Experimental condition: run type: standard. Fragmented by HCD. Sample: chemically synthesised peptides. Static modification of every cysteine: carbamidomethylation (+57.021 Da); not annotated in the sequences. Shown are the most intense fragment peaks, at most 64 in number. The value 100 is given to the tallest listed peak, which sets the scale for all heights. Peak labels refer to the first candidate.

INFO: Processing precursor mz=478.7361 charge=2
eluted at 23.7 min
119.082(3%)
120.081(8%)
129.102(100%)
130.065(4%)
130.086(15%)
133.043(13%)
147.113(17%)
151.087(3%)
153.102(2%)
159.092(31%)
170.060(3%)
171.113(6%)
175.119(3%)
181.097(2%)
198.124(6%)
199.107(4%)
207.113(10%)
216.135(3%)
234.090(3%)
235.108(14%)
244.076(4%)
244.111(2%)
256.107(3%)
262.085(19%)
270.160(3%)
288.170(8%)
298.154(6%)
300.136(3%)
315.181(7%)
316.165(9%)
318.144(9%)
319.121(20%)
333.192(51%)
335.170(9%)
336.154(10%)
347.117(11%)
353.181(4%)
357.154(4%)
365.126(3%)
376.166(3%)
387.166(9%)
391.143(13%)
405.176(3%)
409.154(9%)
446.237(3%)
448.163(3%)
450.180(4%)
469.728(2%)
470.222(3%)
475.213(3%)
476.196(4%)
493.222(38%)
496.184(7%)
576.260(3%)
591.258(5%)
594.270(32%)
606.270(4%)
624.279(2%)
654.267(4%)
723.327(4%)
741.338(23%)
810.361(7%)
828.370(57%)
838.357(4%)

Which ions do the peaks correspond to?
147.11 is y1 | 333.19 is y2 | 493.22 is y3 | 594.27 is y4 | 741.34 is y5 | 828.37 is y6 | 216.14 is b2 | 624.28 is b5 | 810.36 is b6 | 129.10 is y1-18 | 130.09 is y1-17 | 315.18 is y2-18 | 316.17 is y2-17 | 475.21 is y3-18 | 476.20 is y3-17 | 576.26 is y4-18 | 723.33 is y5-18 | 198.12 is b2-18 | 199.11 is b2-17 | 446.24 is b4-18 | 606.27 is b5-18 | 469.73 is precursor-18^2 | 470.22 is precursor-17^2 | 207.11 is internal-SF-28 | 234.09 is internal-TC-28 | 235.11 is internal-SF | 244.08 is internal-TC-18 | 262.09 is internal-TC | 318.14 is internal-SFT-18 | 319.12 is internal-CW-28 | 336.15 is internal-SFT | 347.12 is internal-CW | 391.14 is internal-FTC-18 | 409.15 is internal-FTC | 448.16 is internal-TCW | 496.18 is internal-SFTC | 120.08 is immonium F | 133.04 is immonium C(cam) | 159.09 is immonium W

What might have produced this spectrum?
KSFTCWK
How sure: 0.99

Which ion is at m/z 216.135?
That's b2 at m/z 216.135, in other words the first 2 residues (KS), charge 1+.